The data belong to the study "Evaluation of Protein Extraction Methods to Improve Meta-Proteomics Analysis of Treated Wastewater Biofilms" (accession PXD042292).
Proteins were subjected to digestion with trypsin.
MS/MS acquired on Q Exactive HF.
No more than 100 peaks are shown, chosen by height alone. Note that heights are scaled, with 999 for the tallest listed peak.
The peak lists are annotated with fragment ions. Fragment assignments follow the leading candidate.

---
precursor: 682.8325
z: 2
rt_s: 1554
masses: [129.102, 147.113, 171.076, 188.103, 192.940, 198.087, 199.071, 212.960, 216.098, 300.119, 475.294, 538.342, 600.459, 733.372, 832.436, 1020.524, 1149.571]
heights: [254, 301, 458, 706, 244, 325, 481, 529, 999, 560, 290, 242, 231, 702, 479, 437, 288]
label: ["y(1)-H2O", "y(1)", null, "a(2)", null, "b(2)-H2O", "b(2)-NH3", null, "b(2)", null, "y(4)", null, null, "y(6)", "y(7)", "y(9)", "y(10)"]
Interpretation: NTESTVEETNIK (confidence 99%)
Modifications: none | Elemental formula: C55H93N15O25 | Theoretical neutral mass: 1363.6467 Da | Error: +2.7 ppm | Share of listed intensity explained: 70% | Backbone bonds with an ion: 6 of 11 | Protein's organism: Staphylococcus aureus | Observed mass: 1363.650 Da | Residues the ladder does not order: N1-T2, S4-T5, T9-I11